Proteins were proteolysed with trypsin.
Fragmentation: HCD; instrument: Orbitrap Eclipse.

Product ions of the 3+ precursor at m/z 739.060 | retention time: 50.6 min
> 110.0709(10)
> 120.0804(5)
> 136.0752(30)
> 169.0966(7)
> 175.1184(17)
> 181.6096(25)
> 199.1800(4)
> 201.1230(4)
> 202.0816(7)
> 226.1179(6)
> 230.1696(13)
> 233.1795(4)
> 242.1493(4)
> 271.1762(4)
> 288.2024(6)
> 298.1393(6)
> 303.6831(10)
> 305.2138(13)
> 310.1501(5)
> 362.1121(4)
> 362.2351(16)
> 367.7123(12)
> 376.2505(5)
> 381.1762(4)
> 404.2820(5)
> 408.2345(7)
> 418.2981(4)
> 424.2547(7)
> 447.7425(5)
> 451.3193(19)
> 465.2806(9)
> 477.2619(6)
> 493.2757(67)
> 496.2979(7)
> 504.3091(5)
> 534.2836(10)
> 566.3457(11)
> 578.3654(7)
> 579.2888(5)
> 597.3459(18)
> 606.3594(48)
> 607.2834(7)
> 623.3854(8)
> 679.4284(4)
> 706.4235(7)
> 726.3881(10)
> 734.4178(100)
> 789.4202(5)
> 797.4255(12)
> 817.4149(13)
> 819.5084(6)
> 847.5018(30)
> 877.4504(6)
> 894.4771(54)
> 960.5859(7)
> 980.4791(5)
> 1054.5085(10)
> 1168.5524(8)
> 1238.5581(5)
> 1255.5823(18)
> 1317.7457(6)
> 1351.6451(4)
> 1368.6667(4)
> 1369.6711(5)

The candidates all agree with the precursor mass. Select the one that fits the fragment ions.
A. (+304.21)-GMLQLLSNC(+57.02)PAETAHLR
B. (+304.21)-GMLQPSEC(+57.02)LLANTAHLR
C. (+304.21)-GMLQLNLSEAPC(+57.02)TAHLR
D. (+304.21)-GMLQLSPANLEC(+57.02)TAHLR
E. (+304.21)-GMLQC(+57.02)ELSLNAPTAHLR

Answer: A

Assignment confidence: confident, 99%
Fragment matches: {"175.1184": "y1+", "288.2024": "y2+", "496.2979": "y4+", "597.3459": "y5+", "726.3881": "y6+", "797.4255": "y7+", "894.4771": "y8+", "447.7425": "y8++", "1054.5085": "y9+", "1168.5524": "y10+", "1255.5823": "y11+", "1368.6667": "y12+", "362.2351": "b1+", "493.2757": "b2+", "606.3594": "b3+", "734.4178": "b4+", "847.5018": "b5+", "960.5859": "b6+", "271.1762": "y2-NH3+", "408.2345": "y3-NH3+", "877.4504": "y8-NH3+", "1238.5581": "y11-NH3+", "1351.6451": "y12-NH3+", "465.2806": "a2+", "578.3654": "a3+", "706.4235": "a4+", "819.5084": "a5+", "169.0966": "internal-PA", "201.1230": "internal-LS", "202.0816": "internal-SN", "242.1493": "internal-LQ", "298.1393": "internal-PAE", "310.1501": "internal-TAH", "362.1121": "internal-SNC(+57.02)", "607.2834": "internal-PAETAH", "110.0709": "imm. H", "305.2138": "intact tag", "1369.6711": "y12+ isotope"}